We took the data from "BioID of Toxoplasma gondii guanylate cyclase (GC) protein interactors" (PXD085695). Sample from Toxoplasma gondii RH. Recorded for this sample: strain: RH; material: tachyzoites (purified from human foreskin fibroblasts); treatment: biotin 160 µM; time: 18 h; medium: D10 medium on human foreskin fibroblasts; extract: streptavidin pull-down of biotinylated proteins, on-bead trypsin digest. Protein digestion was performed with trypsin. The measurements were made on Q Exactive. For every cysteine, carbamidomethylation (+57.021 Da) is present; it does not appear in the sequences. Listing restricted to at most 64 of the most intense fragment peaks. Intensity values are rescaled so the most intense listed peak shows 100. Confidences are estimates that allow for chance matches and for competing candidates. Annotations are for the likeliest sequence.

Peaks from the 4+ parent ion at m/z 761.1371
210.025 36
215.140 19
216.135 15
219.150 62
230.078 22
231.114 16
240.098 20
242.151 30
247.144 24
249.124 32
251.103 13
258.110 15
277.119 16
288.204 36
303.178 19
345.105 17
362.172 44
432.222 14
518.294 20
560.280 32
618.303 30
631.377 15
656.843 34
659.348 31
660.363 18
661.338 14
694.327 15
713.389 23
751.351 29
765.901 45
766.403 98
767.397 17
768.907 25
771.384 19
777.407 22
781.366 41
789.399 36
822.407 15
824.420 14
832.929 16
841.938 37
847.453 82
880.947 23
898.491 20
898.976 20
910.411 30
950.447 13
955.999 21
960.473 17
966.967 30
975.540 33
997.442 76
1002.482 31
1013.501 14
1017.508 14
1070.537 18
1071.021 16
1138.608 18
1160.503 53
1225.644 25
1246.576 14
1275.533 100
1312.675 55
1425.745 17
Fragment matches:
288.204	y2 +LR
518.294	y4 +TE
631.377	y5 +I
847.453	y7 +SE
975.540	y8 +K
1138.608	y9 +Y
1225.644	y10 +S
1312.675	y11 +S
656.843	y11^2+
1425.745	y12 +I
713.389	y12^2+
777.407	y13^2+ +Q
841.938	y14^2+ +E
898.491	y15^2+ +I
955.999	y16^2+ +N(deam)
1070.537	y18^2+ +DN
216.135	b2 +SK
660.363	b6
789.399	b7 +E
1017.508	b9 +ID
1246.576	b11 +NN(deam)
768.907	y13-17^2+
832.929	y14-18^2+
771.384	b7-18
345.105	int. DNN(deam)
Suggested sequence: SKELTTEIDNN(deam)IEQISSYKSEITELR
Confidence: 80%
Lower-ranked matches: SKELTTEIDN(deam)NIEQISSYKSEITELR - 20%
The fragments leave the site open.
Organism: Homo sapiens